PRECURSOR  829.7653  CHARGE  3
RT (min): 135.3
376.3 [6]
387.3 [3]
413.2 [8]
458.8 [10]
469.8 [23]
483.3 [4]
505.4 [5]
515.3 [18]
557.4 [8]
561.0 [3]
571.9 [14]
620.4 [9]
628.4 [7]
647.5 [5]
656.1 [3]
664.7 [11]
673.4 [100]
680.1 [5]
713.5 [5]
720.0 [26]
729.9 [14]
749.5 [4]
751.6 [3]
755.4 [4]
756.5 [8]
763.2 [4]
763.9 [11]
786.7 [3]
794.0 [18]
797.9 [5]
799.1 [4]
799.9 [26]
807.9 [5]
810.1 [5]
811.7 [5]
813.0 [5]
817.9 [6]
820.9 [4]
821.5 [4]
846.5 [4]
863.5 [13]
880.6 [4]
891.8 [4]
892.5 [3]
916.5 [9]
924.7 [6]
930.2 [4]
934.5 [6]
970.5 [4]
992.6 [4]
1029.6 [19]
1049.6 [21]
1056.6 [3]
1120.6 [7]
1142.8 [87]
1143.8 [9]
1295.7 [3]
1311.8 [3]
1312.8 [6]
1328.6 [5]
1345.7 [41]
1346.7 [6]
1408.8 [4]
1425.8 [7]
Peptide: (tmt)-DVIAQC(cam)ILPQAGENEDEK(tmt)
Confidence: 99%
Modified residues: a TMT 6/10/11-plex tag on the N-terminus, carbamidomethylation on C6 and a TMT 6/10/11-plex tag on K18 | Molecular formula: C100[13C]8H177N25[15N]2O37S | Monoisotopic mass: 2486.2728 Da | Intensity explained: 66% | Backbone bonds with an ion: 14 of 17 | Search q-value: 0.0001 | Source protein: Isoform 2 of MAP kinase-activated protein kinase 5 (MAPKAPK5, Q8IW41-2) | Residues: 395-412
Peak annotations: 376.3 y1 +K(tmt), 505.4 y2 +E, 620.4 y3 +D, 749.5 y4 +E, 863.5 y5 +N, 992.6 y6 +E, 1049.6 y7 +G, 1120.6 y8 +A, 1345.7 y10 +PQ, 673.4 y10²⁺, 729.9 y11²⁺ +L, 786.7 y12²⁺ +I, 557.4 b3 +(tmt)-DVI, 628.4 b4 +A, 756.5 b5 +Q, 916.5 b6 +C(cam), 458.8 b6²⁺, 1029.6 b7 +I, 515.3 b7²⁺, 1142.8 b8 +L, 571.9 b8²⁺, 720.0 b11²⁺ +PQA, 813.0 b13²⁺ +GE, 1056.6 b17²⁺, 846.5 y5-NH3, 1143.8 b8 isotope, 1346.7 y10 isotope

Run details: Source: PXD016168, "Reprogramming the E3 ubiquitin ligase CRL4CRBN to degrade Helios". Origin (species): Homo sapiens. Conditions of this sample: run type: fraction series; strain: Jurkat; material: cells; health: T-cell acute lymphoblastic leukemia cell line; time: 4 hours; tmt channels: vehicle (DMSO) x3, ALV1 1 µM, ALV2 1 µM; fraction: 19. Protein cleavage by trypsin. Precursors were fragmented using CID; instrument: Orbitrap Fusion Lumos. Fragment tolerance: 0.5 m/z.